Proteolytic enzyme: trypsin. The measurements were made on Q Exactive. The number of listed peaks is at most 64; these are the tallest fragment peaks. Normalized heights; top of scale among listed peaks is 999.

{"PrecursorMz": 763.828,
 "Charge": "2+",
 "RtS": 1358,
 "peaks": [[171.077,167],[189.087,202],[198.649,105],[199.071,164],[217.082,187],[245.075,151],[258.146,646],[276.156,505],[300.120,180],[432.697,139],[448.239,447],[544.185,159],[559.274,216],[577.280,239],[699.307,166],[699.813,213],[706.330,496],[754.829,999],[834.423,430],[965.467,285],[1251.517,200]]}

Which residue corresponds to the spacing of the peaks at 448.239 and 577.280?
Gap: 129.041 | Match: glutamate (E) | Residue mass: 129.043

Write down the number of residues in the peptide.
The peptide is 13 residues long.

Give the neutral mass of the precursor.
(m/z − 1.00728) × 2 = 1525.641 Da.

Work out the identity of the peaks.
276.156 (y2 +EK), 448.239 (y4 +TA), 577.280 (y5 +E), 706.330 (y6 +E), 834.423 (y7 +K), 965.467 (y8 +M), 699.307 (y12++), 217.082 (b2 +ES), 1251.517 (b11), 258.146 (y2-H2O), 559.274 (y5-H2O), 199.071 (b2-H2O), 300.120 (b3-H2O), 544.185 (b5-H2O), 189.087 (a2), 754.829 (precursor-H2O++), 245.075 (internal DE), 699.813 (y12++ iso1)

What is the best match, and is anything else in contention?
ESTDEMKEETAEK - 0.99

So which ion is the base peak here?
The annotation at m/z 754.829 is precursor-H2O++, which stands for the whole peptide after loss of water.

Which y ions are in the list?
y2, y4, y5, y6, y7, y8 and y12.